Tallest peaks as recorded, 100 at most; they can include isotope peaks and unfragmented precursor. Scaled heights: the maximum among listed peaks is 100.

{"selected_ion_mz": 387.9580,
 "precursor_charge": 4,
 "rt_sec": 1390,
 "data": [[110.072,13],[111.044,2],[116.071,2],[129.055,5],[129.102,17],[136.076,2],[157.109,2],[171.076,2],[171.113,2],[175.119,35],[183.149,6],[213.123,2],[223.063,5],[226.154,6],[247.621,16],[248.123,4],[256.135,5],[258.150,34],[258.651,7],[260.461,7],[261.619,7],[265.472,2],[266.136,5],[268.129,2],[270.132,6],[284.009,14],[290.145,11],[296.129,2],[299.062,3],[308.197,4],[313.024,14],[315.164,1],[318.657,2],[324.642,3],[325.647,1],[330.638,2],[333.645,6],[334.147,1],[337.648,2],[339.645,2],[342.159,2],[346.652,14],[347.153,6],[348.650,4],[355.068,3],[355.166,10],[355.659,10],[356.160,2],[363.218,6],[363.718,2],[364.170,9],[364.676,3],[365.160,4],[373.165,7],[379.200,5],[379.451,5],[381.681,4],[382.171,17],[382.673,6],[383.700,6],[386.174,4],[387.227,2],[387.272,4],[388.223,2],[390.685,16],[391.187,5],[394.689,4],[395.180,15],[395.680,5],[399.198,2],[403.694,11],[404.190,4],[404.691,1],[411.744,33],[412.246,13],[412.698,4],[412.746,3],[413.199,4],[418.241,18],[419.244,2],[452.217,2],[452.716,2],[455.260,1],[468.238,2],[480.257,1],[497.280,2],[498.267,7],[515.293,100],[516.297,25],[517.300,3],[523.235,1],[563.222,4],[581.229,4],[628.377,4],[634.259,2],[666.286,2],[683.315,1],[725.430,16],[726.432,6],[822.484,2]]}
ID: KESGHSTPPLPKDR
Conf.: secure, 98%
Next best: none
PTMs: none
Molecular formula: C66H109N21O22
Theoretical neutral mass: 1547.8056 Da
Source protein: Neural proliferation differentiation and control protein 1 (NPDC1, Q9NQX5)
Position in protein: 109-122
Protein's organism: Homo sapiens
Measured neutral mass: 1547.803 Da
Order not shown by the fragments: K1-H5, S6-T7
Peak identities:
ion	m/z
imm. H	110.072
y(1)-H2O	157.109
y(1)	175.119
PK internal	226.154
y(4)++	258.150
y(4)++ M+1	258.651
b(5)-NH3++	261.619
b(5)++	270.132
y(2)	290.145
PPL internal	308.197
b(7)-H2O++	355.166
b(7)-NH3++	355.659
b(7)-NH3++ M+1	356.160
y(6)++	363.218
y(6)++ M+1	363.718
b(7)++	364.170
precursor-NH3++++	383.700
b(8)-H2O++	403.694
y(7)++	411.744
y(7)++ M+1	412.246
b(8)++	412.698
y(7)++ M+2	412.746
y(3)	418.241
y(3) M+1	419.244
b(9)-H2O++	452.217
b(9)-H2O++ M+1	452.716
y(4)-H2O	497.280
y(4)-NH3	498.267
y(4)	515.293
y(4) M+1	516.297
y(4) M+2	517.300
y(5)	628.377
y(6)	725.430
y(6) M+1	726.432
y(7)	822.484

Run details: This sample is of Homo sapiens origin. Cleavage enzyme: trypsin. The data were collected using HCD fragmentation.